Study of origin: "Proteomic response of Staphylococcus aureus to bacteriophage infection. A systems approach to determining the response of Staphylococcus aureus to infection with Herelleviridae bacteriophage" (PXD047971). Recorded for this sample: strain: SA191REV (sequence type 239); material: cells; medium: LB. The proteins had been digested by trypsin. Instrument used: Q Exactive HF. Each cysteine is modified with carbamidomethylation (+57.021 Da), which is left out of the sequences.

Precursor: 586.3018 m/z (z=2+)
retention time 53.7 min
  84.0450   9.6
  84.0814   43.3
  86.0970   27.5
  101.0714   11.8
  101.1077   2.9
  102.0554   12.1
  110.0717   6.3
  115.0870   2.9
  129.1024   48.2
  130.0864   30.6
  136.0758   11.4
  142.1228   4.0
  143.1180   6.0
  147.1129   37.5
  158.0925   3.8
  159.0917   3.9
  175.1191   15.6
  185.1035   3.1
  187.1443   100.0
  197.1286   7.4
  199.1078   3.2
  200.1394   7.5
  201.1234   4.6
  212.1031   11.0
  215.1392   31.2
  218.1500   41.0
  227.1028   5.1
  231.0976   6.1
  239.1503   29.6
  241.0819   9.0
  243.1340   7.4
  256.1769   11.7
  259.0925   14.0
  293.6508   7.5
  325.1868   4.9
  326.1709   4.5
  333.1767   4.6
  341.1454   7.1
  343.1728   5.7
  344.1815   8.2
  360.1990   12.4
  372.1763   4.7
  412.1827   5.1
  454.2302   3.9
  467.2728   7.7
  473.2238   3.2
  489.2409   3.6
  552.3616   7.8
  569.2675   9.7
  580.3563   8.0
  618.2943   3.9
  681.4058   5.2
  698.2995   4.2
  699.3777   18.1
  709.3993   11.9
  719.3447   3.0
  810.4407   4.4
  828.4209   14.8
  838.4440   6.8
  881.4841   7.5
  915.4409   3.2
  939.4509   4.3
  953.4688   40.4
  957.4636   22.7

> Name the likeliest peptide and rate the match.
{"TLEELPENAR": "confident, 99%"}

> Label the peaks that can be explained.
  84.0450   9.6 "Imm-E-H2O"
  84.0814   43.3 "?"
  86.0970   27.5 "Imm-L/I"
  101.0714   11.8 "?"
  101.1077   2.9 "?"
  102.0554   12.1 "Imm-E"
  110.0717   6.3 "?"
  115.0870   2.9 "?"
  129.1024   48.2 "?"
  130.0864   30.6 "?"
  136.0758   11.4 "?"
  142.1228   4.0 "?"
  143.1180   6.0 "?"
  147.1129   37.5 "?"
  158.0925   3.8 "y1-NH3"
  159.0917   3.9 "?"
  175.1191   15.6 "y1"
  185.1035   3.1 "?"
  187.1443   100.0 "a2"
  197.1286   7.4 "b2-H2O"
  199.1078   3.2 "?"
  200.1394   7.5 "?"
  201.1234   4.6 "?"
  212.1031   11.0 "?"
  215.1392   31.2 "b2"
  218.1500   41.0 "?"
  227.1028   5.1 "?"
  231.0976   6.1 "?"
  239.1503   29.6 "?"
  241.0819   9.0 "?"
  243.1340   7.4 "?"
  256.1769   11.7 "?"
  259.0925   14.0 "?"
  293.6508   7.5 "y5++"
  325.1868   4.9 "?"
  326.1709   4.5 "b3-H2O"
  333.1767   4.6 "?"
  341.1454   7.1 "int. PEN"
  343.1728   5.7 "y3-NH3"
  344.1815   8.2 "b3"
  360.1990   12.4 "y3"
  372.1763   4.7 "int. LEE"
  412.1827   5.1 "int. PENA"
  454.2302   3.9 "int. LPEN"
  467.2728   7.7 "?"
  473.2238   3.2 "b4"
  489.2409   3.6 "y4"
  552.3616   7.8 "?"
  569.2675   9.7 "y5-NH3"
  580.3563   8.0 "?"
  618.2943   3.9 "?"
  681.4058   5.2 "?"
  698.2995   4.2 "?"
  699.3777   18.1 "y6"
  709.3993   11.9 "?"
  719.3447   3.0 "?"
  810.4407   4.4 "?"
  828.4209   14.8 "y7"
  838.4440   6.8 "?"
  881.4841   7.5 "?"
  915.4409   3.2 "?"
  939.4509   4.3 "y8-H2O"
  953.4688   40.4 "?"
  957.4636   22.7 "y8"

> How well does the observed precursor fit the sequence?
+0.8 ppm, based on a calculated m/z of 586.3013.

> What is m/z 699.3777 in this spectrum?
m/z 699.3777 is assigned as y6, that is, the last 6 residues (LPENAR), charge 1+.

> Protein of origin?
Adenylosuccinate synthetase (purA, P65884), residues 385 to 394.